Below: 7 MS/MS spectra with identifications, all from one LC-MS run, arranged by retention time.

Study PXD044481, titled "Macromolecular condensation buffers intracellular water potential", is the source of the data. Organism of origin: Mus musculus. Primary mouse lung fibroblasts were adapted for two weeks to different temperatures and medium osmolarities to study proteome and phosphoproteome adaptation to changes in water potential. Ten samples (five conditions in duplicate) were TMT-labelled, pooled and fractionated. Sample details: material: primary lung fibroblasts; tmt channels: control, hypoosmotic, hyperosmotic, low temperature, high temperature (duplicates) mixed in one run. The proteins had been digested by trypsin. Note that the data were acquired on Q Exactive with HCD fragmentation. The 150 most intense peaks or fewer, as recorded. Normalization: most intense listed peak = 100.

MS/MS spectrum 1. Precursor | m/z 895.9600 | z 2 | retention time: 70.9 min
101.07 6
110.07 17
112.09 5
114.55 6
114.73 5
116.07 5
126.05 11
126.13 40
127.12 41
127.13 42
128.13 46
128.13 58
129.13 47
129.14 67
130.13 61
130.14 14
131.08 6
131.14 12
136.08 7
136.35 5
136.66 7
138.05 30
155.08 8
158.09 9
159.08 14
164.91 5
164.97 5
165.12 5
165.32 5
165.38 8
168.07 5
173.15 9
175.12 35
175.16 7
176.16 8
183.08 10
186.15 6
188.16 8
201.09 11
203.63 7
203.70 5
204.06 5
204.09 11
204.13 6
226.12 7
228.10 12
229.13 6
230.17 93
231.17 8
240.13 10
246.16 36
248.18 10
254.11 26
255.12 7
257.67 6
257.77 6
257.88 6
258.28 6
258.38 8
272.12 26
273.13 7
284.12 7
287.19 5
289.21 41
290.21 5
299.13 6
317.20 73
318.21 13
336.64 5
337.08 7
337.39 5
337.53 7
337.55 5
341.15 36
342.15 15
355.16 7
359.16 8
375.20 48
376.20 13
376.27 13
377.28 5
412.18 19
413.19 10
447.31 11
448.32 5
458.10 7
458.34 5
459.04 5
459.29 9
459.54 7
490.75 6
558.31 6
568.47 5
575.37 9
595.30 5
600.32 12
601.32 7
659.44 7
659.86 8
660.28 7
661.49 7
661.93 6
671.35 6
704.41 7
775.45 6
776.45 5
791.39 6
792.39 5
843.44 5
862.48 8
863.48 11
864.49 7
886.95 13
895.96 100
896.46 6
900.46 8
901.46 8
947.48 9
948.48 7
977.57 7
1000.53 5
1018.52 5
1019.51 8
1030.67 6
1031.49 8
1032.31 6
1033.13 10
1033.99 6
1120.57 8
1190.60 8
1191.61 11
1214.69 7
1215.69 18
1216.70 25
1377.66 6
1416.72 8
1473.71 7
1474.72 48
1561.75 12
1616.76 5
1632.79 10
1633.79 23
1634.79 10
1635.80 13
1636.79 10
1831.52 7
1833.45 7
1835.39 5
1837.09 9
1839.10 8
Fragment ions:
112.09  imm R-NH3
126.13  reporter
127.12  reporter
127.13  reporter
128.13  reporter
128.13  reporter
129.13  reporter
129.14  reporter
130.13  reporter
130.14  reporter
131.14  reporter
158.09  y1-NH3
175.12  y1
229.13  y2-NH3
230.17  tag ion
231.17  tag ion M+1
246.16  y2
284.12  PGE internal
289.21  a1
290.21  a1 M+1
317.20  b1
318.21  b1 M+1
355.16  PGEA internal
359.16  GEAT internal
375.20  y3
376.20  y3 M+1
600.32  b4
601.32  b4 M+1
671.35  b5
791.39  y7
792.39  y7 M+1
843.44  b7
886.95  p-NH3++
900.46  b8
901.46  b8 M+1
947.48  y9
948.48  y9 M+1
1018.52  y10
1019.51  y10 M+1
1190.60  y12
1191.61  y12 M+1
1473.71  y15
1474.72  y15 M+1
ID: (tmt)-SPGEATAGVSTLDEAR with an M+1 precursor
ID confidence: 99%
Also possible: none in contention

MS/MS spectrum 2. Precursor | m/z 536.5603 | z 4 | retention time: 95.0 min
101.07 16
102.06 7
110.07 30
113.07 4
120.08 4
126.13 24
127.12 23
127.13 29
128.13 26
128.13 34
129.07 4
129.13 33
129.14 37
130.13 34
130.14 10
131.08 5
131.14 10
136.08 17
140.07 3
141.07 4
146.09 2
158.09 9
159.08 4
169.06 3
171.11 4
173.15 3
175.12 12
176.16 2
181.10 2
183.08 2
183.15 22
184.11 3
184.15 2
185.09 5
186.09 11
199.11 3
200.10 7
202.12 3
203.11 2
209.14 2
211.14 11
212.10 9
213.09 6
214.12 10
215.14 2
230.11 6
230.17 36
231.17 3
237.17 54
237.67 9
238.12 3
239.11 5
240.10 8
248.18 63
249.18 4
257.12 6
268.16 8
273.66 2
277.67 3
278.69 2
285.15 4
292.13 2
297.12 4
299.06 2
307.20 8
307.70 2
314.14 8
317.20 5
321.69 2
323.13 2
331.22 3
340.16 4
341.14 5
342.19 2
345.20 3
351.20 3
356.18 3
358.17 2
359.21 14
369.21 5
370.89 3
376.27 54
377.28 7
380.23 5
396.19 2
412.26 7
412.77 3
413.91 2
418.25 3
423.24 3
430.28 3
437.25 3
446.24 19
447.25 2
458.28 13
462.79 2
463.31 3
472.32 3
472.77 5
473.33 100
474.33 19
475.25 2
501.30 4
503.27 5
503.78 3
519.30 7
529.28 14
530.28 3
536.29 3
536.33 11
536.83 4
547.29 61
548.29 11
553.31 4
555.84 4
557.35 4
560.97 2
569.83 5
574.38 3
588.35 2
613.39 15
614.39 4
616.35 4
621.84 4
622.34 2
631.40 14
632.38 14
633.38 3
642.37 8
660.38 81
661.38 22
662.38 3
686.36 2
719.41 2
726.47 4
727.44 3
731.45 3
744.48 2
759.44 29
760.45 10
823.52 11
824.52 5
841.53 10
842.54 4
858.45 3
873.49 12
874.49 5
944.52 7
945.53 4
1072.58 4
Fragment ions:
101.07  imm Q
102.06  imm E
126.13  reporter
127.12  reporter
127.13  reporter
128.13  reporter
128.13  reporter
129.13  reporter
129.14  reporter
130.13  reporter
130.14  reporter
131.08  GT-CO internal
131.14  reporter
141.07  GT-H2O internal
158.09  NA-CO internal
159.08  GT internal
171.11  LG internal
181.10  TP-H2O internal
183.15  PL-CO internal
184.15  PL-CO internal M+1
186.09  NA internal
199.11  TP internal
200.10  AQ internal
202.12  QT-CO internal
211.14  PL internal
212.10  QT-H2O internal
214.12  VN internal
215.14  TL internal
230.11  QT internal
230.17  tag ion
231.17  tag ion M+1
237.17  y2++
237.67  y2++ M+1
257.12  QQ internal
268.16  PLG internal
278.69  y3-H2O++
285.15  VNA internal
307.20  y4-H2O++
307.70  y4-H2O++ M+1
314.14  NAQ internal
317.20  b1
340.16  QQT-H2O internal
358.17  QQT internal
369.21  TPLG internal
376.27  y1
377.28  y1 M+1
412.26  y6-H2O++
412.77  y6-H2O++ M+1
418.25  a2
446.24  b2
447.25  b2 M+1
462.79  y7-H2O++
473.33  y2
474.33  y2 M+1
519.30  a3
529.28  b3-H2O
530.28  b3-H2O M+1
547.29  b3
548.29  b3 M+1
557.35  y3-NH3
574.38  y3
613.39  y4-H2O
614.39  y4-H2O M+1
631.40  y4
632.38  a4
633.38  a4 M+1
642.37  b4-H2O
660.38  b4
661.38  b4 M+1
662.38  b4 M+2
726.47  y5-H2O
731.45  a5
744.48  y5
759.44  b5
760.45  b5 M+1
823.52  y6-H2O
824.52  y6-H2O M+1
841.53  y6
842.54  y6 M+1
873.49  b6
874.49  b6 M+1
944.52  b7
945.53  b7 M+1
1072.58  b8
ID: (tmt)-SETLVNAQQTPLGTPK(tmt) with an M+1 precursor
ID confidence: 99%
Also possible: none in contention

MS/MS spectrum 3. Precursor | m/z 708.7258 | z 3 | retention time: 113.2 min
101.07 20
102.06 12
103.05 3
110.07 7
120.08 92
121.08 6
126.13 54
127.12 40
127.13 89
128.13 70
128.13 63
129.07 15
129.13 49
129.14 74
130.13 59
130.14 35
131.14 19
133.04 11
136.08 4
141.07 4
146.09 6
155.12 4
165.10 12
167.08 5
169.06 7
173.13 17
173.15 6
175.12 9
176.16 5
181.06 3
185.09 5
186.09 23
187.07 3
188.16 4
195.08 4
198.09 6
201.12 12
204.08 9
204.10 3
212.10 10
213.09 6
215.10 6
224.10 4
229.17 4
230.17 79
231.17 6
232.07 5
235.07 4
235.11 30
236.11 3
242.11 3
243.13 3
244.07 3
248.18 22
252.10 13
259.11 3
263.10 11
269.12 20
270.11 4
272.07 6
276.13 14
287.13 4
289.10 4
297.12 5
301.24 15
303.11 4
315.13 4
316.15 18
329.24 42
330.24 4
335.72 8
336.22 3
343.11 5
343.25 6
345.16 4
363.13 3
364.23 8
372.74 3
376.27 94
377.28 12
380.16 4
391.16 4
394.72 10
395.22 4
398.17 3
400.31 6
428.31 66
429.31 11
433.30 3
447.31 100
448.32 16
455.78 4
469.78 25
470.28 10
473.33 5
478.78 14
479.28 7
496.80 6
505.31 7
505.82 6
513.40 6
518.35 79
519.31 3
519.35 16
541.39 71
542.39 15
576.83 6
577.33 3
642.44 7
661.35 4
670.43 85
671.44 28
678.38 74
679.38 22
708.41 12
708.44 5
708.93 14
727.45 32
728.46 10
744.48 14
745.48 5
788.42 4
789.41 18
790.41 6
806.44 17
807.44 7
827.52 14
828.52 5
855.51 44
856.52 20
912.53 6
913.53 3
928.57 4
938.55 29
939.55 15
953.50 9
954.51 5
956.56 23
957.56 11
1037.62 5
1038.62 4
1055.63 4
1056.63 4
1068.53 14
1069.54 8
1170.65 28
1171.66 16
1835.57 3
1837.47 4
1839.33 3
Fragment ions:
101.07  imm Q
102.06  imm E
120.08  imm F
121.08  imm F M+1
126.13  reporter
127.12  reporter
127.13  reporter
128.13  reporter
128.13  reporter
129.13  reporter
129.14  reporter
130.13  reporter
130.14  reporter
131.14  reporter
133.04  imm C(cam)
169.06  EG-H2O internal
173.13  TV-CO internal
186.09  GQ internal
187.07  EG internal
201.12  TV internal
204.08  C(cam)A-CO internal
215.10  VD internal
230.17  tag ion
231.17  tag ion M+1
232.07  C(cam)A internal
235.11  DF-CO internal
236.11  DF-CO internal M+1
243.13  IE internal
263.10  DF internal
269.12  GQT-H2O internal
276.13  FQ internal
287.13  GQT internal
289.10  QC(cam) internal
297.12  EGQ-H2O internal
301.24  a1
303.11  C(cam)AA internal
315.13  EGQ internal
316.15  TVD internal
329.24  b1
330.24  b1 M+1
376.27  y1
377.28  y1 M+1
391.16  DFQ internal
400.31  a2
428.31  b2
429.31  b2 M+1
447.31  y2
448.32  y2 M+1
513.40  a3
518.35  y3
519.35  y3 M+1
541.39  b3
542.39  b3 M+1
642.44  a4
661.35  y4-NH3
670.43  b4
671.44  b4 M+1
678.38  y4
679.38  y4 M+1
727.45  b5
728.46  b5 M+1
789.41  y5-NH3
790.41  y5-NH3 M+1
806.44  y5
807.44  y5 M+1
827.52  a6
828.52  a6 M+1
855.51  b6
856.52  b6 M+1
928.57  a7
938.55  b7-H2O
939.55  b7-H2O M+1
953.50  y6
954.51  y6 M+1
956.56  b7
957.56  b7 M+1
1037.62  b8-H2O
1038.62  b8-H2O M+1
1055.63  b8
1056.63  b8 M+1
1068.53  y7
1069.54  y7 M+1
1170.65  b9
1171.66  b9 M+1
ID: (tmt)-VVIEGQTVDFQC(cam)AAK(tmt) with an M+1 precursor
ID confidence: 99%
Also possible: none in contention

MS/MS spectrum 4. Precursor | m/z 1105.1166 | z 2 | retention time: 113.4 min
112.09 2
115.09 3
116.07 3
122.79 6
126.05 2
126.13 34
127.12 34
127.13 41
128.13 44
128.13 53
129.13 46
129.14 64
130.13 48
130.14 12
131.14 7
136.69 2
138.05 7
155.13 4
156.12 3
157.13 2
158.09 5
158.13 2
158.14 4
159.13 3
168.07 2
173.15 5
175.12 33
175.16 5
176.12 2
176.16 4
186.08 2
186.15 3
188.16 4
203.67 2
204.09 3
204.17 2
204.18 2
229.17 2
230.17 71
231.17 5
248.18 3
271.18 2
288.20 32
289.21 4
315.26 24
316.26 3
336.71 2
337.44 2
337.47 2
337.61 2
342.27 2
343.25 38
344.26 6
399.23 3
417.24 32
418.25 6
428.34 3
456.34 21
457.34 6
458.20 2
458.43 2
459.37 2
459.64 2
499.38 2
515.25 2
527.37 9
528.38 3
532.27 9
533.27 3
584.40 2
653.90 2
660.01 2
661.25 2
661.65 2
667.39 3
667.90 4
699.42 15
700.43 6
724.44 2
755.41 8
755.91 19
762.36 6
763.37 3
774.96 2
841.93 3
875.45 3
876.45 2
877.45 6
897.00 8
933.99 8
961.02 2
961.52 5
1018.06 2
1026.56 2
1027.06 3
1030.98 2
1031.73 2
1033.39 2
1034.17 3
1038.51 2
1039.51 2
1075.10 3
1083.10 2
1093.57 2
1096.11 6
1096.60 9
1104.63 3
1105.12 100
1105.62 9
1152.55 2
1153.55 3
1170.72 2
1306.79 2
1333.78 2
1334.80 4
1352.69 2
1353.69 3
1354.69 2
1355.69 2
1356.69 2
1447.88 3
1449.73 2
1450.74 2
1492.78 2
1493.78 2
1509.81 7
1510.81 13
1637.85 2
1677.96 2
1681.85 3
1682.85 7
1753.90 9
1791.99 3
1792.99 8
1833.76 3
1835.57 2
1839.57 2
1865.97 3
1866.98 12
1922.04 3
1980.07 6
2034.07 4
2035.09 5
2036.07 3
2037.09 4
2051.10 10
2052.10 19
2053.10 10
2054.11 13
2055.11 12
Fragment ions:
112.09  imm R-NH3
126.13  reporter
127.12  reporter
127.13  reporter
128.13  reporter
128.13  reporter
129.13  reporter
129.14  reporter
130.13  reporter
130.14  reporter
131.14  reporter
158.09  y1-NH3
175.12  y1
176.12  y1 M+1
230.17  tag ion
231.17  tag ion M+1
271.18  y2-NH3
288.20  y2
289.21  y2 M+1
315.26  a1
316.26  a1 M+1
343.25  b1
344.26  b1 M+1
399.23  y3-H2O
417.24  y3
418.25  y3 M+1
428.34  a2
456.34  b2
457.34  b2 M+1
499.38  a3
515.25  y4-NH3
527.37  b3
528.38  b3 M+1
532.27  y4
533.27  y4 M+1
584.40  b4
667.39  b8++
667.90  b8++ M+1
699.42  b5
700.43  b5 M+1
755.41  y10++
755.91  y10++ M+1
762.36  y6
763.37  y6 M+1
875.45  y7
876.45  y7 M+1
961.02  b13++
961.52  b13++ M+1
1038.51  y8
1039.51  y8 M+1
1152.55  y9
1153.55  y9 M+1
1170.72  b7
1333.78  b8
1492.78  y10-NH3
1493.78  y10-NH3 M+1
1509.81  y10
1510.81  y10 M+1
1681.85  y12
1682.85  y12 M+1
1791.99  b12
1792.99  b12 M+1
1865.97  y14
1866.98  y14 M+1
ID: (tmt)-ILAGDK(tmt)NYITEDELR with an M+1 precursor
ID confidence: 98%
Also possible: none in contention

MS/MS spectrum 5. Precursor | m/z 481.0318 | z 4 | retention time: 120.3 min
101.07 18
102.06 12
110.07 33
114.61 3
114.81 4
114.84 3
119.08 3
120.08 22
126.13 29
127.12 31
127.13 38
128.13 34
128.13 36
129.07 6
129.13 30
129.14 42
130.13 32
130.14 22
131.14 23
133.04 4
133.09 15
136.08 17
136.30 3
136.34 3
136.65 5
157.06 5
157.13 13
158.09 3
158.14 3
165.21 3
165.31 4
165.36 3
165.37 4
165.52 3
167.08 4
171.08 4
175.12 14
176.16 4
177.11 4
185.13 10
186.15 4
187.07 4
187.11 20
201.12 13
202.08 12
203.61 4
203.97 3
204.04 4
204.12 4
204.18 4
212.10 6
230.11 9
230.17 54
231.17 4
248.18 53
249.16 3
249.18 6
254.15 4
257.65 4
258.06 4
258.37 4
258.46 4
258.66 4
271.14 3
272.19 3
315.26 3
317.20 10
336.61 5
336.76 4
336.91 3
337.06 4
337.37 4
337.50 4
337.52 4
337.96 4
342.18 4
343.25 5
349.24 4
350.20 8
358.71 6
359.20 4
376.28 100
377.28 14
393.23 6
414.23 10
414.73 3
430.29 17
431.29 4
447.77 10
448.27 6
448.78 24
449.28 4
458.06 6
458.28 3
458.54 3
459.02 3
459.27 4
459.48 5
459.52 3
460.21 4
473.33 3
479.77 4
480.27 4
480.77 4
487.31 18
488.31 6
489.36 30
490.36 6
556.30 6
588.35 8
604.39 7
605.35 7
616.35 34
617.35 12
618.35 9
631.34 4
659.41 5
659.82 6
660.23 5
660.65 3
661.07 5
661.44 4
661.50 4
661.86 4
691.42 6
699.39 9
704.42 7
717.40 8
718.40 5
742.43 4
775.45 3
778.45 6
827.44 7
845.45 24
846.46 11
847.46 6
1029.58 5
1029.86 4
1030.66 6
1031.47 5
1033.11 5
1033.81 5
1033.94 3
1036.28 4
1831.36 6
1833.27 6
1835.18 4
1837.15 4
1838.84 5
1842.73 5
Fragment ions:
101.07  imm Q
102.06  imm E
126.13  reporter
127.12  reporter
127.13  reporter
128.13  reporter
128.13  reporter
129.13  reporter
129.14  reporter
130.13  reporter
130.14  reporter
131.14  reporter
230.17  tag ion
231.17  tag ion M+1
317.20  b1
376.28  y1
377.28  y1 M+1
430.29  b2
431.29  b2 M+1
487.31  b3
488.31  b3 M+1
489.36  y2
490.36  y2 M+1
588.35  a4
604.39  y3
616.35  b4
617.35  b4 M+1
618.35  b4 M+2
691.42  y4
699.39  b5-H2O
717.40  b5
718.40  b5 M+1
778.45  y5
827.44  b6-H2O
845.45  b6
846.46  b6 M+1
847.46  b6 M+2
1029.58  b8
ID: (tmt)-SLGETQLALSSDLK(tmt) with an M+1 precursor
ID confidence: 99%
Also possible: none in contention

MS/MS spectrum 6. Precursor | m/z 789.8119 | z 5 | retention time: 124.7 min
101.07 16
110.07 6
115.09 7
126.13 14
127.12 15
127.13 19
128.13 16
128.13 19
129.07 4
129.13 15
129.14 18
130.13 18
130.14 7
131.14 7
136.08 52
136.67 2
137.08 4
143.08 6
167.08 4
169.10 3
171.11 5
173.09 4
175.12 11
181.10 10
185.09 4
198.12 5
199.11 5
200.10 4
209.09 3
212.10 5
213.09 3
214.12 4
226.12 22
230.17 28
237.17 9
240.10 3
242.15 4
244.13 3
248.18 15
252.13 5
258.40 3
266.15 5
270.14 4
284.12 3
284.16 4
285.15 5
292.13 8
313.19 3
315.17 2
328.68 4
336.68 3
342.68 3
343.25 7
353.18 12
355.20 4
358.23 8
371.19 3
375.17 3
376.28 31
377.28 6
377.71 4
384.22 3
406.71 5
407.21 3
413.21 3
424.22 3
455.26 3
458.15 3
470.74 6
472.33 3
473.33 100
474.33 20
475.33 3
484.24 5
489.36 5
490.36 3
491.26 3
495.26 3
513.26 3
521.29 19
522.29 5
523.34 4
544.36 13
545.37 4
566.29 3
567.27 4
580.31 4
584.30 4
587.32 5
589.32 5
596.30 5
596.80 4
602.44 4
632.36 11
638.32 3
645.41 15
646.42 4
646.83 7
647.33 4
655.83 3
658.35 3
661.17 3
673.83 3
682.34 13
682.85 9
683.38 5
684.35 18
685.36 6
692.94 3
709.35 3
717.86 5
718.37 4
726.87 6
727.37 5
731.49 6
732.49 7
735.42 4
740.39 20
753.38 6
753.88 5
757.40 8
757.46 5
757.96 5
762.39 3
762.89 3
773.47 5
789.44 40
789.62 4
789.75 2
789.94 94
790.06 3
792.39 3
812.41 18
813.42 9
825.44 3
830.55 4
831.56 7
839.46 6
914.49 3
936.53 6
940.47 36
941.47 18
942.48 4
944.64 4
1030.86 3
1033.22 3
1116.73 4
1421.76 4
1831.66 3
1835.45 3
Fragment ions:
101.07  imm Q
126.13  reporter
127.12  reporter
127.13  reporter
128.13  reporter
128.13  reporter
129.13  reporter
129.14  reporter
130.13  reporter
130.14  reporter
131.14  reporter
136.08  imm Y
137.08  imm Y M+1
214.12  AAA internal
226.12  ATA-H2O internal
230.17  tag ion
237.17  y2++
242.15  AAV internal
244.13  ATA internal
252.13  PTA-H2O internal
266.15  PSV-H2O internal
270.14  PTA internal
284.16  PSV internal
285.15  AAAA internal
313.19  AAAV internal
315.17  ATAA internal
355.20  PSVA internal
358.23  b1
371.19  PTAT internal
376.28  y1
377.28  y1 M+1
473.33  y2
474.33  y2 M+1
475.33  y2 M+2
484.24  PSVAE internal
513.26  PTATAA internal
521.29  b2
522.29  b2 M+1
544.36  y3
545.37  y3 M+1
580.31  PQPSVA internal
645.41  y4
646.42  y4 M+1
684.35  b3
685.36  y31^5
773.47  y5
812.41  b4
813.42  b4 M+1
936.53  y6
940.47  b5
941.47  b5 M+1
942.48  b5 M+2
ID: (tmt)-QYYQQPTATAAAVAAAAQPQPSVAETYYQTAPK(tmt) with an M+2 precursor
ID confidence: 90%
Also possible: none in contention

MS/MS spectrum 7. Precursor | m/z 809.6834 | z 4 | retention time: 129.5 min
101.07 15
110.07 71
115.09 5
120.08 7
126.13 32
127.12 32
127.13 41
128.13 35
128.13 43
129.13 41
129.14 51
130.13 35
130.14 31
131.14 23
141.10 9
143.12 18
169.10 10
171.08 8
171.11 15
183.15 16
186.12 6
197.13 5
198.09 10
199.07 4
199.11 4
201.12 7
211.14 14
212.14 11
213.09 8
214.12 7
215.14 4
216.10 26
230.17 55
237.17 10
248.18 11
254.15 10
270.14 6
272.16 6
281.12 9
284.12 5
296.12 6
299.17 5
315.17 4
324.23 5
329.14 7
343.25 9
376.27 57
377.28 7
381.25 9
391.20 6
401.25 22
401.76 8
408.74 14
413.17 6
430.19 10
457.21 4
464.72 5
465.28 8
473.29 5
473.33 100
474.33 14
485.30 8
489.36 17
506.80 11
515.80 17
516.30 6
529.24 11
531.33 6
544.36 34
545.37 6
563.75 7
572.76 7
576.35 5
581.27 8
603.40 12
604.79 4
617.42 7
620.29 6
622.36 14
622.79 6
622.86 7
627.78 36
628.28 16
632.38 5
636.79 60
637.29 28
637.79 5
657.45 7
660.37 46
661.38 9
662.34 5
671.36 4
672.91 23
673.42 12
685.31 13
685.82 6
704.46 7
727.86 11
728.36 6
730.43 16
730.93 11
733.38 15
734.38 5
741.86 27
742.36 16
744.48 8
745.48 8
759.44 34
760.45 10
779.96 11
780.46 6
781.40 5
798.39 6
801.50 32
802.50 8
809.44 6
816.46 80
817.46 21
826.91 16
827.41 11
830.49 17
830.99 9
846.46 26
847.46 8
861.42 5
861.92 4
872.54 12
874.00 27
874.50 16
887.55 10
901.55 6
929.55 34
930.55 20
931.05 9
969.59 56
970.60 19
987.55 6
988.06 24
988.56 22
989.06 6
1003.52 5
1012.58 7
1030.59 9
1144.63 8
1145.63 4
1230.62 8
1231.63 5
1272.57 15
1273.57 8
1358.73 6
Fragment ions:
101.07  imm Q
110.07  imm H
120.08  imm F
126.13  reporter
127.12  reporter
127.13  reporter
128.13  reporter
128.13  reporter
129.13  reporter
129.14  reporter
130.13  reporter
130.14  reporter
131.14  reporter
230.17  tag ion
376.27  y1
377.28  y1 M+1
489.36  y2
617.42  y3
620.29  b3
733.38  b4
734.38  b4 M+1
846.46  b5
847.46  b5 M+1
861.42  b14++
861.92  b14++ M+1
887.55  y6
1230.62  b9
1231.63  b9 M+1
1358.73  y23++
ID: (tmt)-EC(cam)TLLPDTAHPDAAFQLTHAAQQLK(tmt) with an M+1 precursor
ID confidence: 85%
Also possible: none in contention